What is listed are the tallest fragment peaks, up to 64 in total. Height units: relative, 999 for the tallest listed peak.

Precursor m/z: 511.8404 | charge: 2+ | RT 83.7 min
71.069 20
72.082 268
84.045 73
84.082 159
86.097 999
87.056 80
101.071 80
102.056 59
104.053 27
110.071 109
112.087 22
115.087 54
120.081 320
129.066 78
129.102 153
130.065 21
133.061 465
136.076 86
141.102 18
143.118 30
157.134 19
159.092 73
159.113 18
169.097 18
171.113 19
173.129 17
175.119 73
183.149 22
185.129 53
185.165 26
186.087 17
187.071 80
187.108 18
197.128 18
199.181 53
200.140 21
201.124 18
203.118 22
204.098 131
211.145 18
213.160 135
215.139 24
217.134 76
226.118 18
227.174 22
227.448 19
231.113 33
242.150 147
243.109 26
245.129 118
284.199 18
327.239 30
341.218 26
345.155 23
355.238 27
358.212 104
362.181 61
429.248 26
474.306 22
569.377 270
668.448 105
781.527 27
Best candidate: AGLIVPLLAR
ID confidence: 99%
Elemental formula: C48H87N13O11
Bond coverage: 5 of 9
Measured neutral mass: 1021.666 Da
Explained peaks: L/I immonium = 86.097 | y5 = 569.377 | V immonium = 72.082 | b3 = 242.150 | y6 = 668.448 | a2 = 101.071 | b2 = 129.066 | y1 = 175.119 | a4 = 327.239 | y7 = 781.527 | b4 = 355.238 | R-NH3 immonium = 112.087 | GLI internal = 284.199

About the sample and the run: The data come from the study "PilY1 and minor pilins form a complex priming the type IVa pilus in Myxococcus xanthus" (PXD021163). Species sampled: Myxococcus xanthus DK 1622. Sample details: strain: DK1622 derivative. Cleaved with trypsin. These spectra were measured on Q Exactive.